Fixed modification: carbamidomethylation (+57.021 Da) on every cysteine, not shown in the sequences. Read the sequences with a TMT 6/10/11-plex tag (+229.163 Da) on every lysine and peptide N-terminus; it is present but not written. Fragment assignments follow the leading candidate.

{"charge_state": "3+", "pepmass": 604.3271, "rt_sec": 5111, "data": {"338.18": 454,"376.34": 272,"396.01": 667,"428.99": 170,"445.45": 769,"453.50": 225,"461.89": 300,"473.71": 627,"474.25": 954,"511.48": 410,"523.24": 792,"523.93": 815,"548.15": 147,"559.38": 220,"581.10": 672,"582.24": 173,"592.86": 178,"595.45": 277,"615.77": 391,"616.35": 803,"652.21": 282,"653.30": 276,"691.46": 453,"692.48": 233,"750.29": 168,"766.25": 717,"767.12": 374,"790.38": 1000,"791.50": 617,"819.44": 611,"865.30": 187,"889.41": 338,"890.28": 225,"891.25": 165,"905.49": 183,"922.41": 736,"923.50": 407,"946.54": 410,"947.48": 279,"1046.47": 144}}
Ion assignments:
338.18  y2
445.45  b7 2+
461.89  y8 2+
474.25  b8 2+
511.48  y9 2+
523.24  b9 2+
581.10  y4
582.24  y4 isotope
616.35  b11 2+
652.21  y5
691.46  b5
692.48  b5 isotope
766.25  y6
767.12  y6 isotope
790.38  b6
791.50  b6 isotope
865.30  y7
889.41  b7
890.28  b7 isotope
922.41  y8
923.50  y8 isotope
946.54  b8
947.48  b8 isotope
Potential peptides:
1. GVGTFVVGVNADQYR: 99%
PTMs: only the fixed ones
Explained intensity: 68%
Bonds covered: 8 of 14
Residues whose order the peaks leave open: G1-F5, D12-Q13, Y14-R15

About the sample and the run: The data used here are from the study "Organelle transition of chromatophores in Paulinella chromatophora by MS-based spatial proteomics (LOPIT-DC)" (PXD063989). Sample from Paulinella chromatophora. Protease for the digest: trypsin. Setup: Orbitrap Fusion Lumos, CID. MS2 resolution: low (0.5 m/z tolerance).